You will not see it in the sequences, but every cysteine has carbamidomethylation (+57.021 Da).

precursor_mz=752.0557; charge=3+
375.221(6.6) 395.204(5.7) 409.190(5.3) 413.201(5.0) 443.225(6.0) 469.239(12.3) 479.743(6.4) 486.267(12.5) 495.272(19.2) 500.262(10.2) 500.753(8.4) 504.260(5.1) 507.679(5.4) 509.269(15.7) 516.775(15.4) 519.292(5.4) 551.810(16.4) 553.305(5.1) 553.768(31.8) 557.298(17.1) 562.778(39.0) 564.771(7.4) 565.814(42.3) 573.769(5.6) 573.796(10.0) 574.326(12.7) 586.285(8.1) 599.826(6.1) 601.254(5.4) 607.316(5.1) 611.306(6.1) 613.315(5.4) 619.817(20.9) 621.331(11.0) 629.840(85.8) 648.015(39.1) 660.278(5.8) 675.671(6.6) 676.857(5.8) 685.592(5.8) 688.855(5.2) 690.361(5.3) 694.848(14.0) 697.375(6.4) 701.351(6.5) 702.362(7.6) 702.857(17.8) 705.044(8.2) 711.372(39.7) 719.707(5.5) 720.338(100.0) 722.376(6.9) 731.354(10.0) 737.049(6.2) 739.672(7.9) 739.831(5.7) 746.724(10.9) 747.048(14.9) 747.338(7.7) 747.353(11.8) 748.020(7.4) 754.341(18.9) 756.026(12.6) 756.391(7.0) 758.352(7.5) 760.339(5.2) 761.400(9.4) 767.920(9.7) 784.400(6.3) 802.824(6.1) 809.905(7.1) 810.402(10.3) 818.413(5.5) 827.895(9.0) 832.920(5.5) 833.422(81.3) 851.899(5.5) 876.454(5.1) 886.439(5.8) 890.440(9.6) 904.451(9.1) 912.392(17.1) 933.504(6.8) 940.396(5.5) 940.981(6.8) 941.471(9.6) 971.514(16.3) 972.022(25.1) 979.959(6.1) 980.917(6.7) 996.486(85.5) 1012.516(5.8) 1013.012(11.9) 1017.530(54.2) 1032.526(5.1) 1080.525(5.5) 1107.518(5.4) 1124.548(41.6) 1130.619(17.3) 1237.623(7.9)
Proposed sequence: IKFNANESLIQYIDTEIDK
ID confidence: toss-up
Not ruled out: IKFNANESLIQYIDTELDK, toss-up
Precursor neutral mass: 2253.145 Da
Ions assigned for the first candidate:
- y(3), 375.221
- y(4), 504.260
- y(6), 720.338
- y(7), 833.422
- y(8), 996.486
- y(9), 1124.548
- y(9) 2+, 562.778
- y(10), 1237.623
- b(5), 574.326
- b(8), 904.451
- b(9), 1017.530
- b(9) 2+, 509.269
- b(10), 1130.619
- b(10) 2+, 565.814
- b(11) 2+, 629.840
- b(12) 2+, 711.372
- b(13) 2+, 767.920
- y(9)-NH3, 1107.518
- y(9)-H2O 2+, 553.768
- b(4)-NH3, 486.267
- b(5)-NH3, 557.298
- b(8)-H2O, 886.439
- b(9)-H2O 2+, 500.262
- b(9)-NH3 2+, 500.753
- b(11)-NH3 2+, 621.331
- b(12)-H2O 2+, 702.362
- b(12)-NH3 2+, 702.857
- a(8), 876.454

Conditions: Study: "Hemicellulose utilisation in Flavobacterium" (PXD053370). Organism: Flavobacterium sp. F52. Conditions of this sample: material: whole cells; medium: minimal A medium with glucose. The proteins had been digested by trypsin. These spectra were measured on Orbitrap Fusion.